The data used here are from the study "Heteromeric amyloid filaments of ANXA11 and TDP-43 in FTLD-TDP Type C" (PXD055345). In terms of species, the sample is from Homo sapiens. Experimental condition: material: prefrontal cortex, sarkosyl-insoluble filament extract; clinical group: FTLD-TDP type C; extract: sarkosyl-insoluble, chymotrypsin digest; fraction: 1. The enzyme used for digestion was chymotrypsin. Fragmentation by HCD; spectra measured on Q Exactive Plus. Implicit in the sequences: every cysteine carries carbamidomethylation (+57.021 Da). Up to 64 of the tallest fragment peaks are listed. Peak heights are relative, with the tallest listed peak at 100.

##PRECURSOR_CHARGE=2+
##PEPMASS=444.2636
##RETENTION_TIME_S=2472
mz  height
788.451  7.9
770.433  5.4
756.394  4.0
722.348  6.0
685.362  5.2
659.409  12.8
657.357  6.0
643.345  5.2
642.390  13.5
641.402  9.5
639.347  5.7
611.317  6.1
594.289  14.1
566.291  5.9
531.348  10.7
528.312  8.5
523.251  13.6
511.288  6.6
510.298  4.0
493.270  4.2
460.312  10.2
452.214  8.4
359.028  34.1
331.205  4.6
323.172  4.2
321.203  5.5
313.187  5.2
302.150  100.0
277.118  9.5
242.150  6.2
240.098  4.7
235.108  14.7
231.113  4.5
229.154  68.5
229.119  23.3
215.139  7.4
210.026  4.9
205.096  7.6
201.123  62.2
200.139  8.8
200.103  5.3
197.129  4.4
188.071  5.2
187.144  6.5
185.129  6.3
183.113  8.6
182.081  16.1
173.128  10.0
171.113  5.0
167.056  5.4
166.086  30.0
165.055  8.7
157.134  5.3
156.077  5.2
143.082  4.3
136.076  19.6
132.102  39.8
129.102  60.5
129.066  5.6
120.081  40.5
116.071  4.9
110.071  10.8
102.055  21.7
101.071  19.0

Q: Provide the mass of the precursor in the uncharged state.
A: Neutral mass = 2 × (m/z − 1.00728) = 886.513 Da.

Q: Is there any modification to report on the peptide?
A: No, none.

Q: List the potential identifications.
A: VEQAKSLL
Confidence: high, 99%

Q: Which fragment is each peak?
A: 132.102: y1+; 460.312: y4+; 531.348: y5+; 659.409: y6+; 788.451: y7+; 229.119: b2+; 643.345: b6+; 641.402: y6-H2O+; 321.203: y6-H2O++; 770.433: y7-H2O+; 201.123: a2+; 101.071: imm. Q; 102.055: imm. E